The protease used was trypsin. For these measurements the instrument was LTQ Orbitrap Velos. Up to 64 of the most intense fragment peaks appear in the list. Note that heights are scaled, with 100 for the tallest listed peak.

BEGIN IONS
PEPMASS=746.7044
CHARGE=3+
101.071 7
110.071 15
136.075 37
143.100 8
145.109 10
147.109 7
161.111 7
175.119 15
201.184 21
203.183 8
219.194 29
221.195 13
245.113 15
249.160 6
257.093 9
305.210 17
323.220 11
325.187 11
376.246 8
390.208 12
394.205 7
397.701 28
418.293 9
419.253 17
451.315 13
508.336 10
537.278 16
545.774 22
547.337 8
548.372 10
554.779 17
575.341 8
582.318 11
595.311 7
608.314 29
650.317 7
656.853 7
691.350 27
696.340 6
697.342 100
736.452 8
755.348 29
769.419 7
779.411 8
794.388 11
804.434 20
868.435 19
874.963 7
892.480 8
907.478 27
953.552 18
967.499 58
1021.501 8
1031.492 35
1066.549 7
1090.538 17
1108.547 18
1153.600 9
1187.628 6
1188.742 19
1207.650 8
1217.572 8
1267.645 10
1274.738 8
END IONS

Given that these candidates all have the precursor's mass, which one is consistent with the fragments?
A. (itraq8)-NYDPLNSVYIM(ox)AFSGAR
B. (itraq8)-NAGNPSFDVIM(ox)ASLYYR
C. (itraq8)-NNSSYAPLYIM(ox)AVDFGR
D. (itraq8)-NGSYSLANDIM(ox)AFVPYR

Option A: (itraq8)-NYDPLNSVYIM(ox)AFSGAR. Matched b and y ions stand at 13 for A, 3 for B, 2 for C and 2 for D.

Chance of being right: 99%
Assignments: 175.12 -> y1, 390.21 -> y4, 537.28 -> y5, 608.31 -> y6, 755.35 -> y7, 868.44 -> y8, 1031.49 -> y9, 419.25 -> b1, 582.32 -> b2, 697.34 -> b3, 794.39 -> b4, 907.48 -> b5, 1108.55 -> b7, 691.35 -> y7-CH4SO, 804.43 -> y8-CH4SO, 967.50 -> y9-CH4SO, 1153.60 -> y11-CH4SO, 1267.65 -> y12-CH4SO, 1090.54 -> b7-H2O, 325.19 -> int(PLN), 136.08 -> immonium Y, 305.21 -> intact tag